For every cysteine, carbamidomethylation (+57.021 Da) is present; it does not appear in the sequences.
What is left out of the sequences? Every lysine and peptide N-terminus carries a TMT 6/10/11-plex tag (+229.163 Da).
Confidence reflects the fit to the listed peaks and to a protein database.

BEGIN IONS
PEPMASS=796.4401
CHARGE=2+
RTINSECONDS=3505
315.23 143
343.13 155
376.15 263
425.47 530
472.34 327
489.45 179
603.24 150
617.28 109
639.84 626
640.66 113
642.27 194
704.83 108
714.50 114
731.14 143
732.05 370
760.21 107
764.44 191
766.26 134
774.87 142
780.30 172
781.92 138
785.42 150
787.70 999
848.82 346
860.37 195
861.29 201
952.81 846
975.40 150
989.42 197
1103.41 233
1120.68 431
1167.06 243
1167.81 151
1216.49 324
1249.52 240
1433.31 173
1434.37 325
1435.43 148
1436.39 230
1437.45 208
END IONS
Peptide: LEMEENQLK
Confidence: almost certain
PTMs: only the fixed ones
Mass error: -2.3 ppm
Bond coverage: 8 of 8
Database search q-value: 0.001
Order not fixed by the main ion series: none
Interpreted peaks:
315.23 → a1
343.13 → b1
376.15 → y1
472.34 → b2
603.24 → b3
617.28 → y3
787.70 → p-H2O++
860.37 → y5
861.29 → b5
975.40 → b6
989.42 → y6
1103.41 → b7
1120.68 → y7
1216.49 → b8
1249.52 → y8

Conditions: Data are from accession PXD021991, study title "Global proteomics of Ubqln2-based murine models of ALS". Organisms in this study: Homo sapiens and Mus musculus. Recorded for this sample: material: hippocampus; tmt channels: Ubqln2 knockout and wild type littermates mixed; method: TMT10-plex SPS-MS3, Orbitrap Fusion; fraction: 1. Cleavage enzyme: trypsin. The fragments were produced by CID. Fragments were measured at unit resolution, so match them within 0.5 m/z.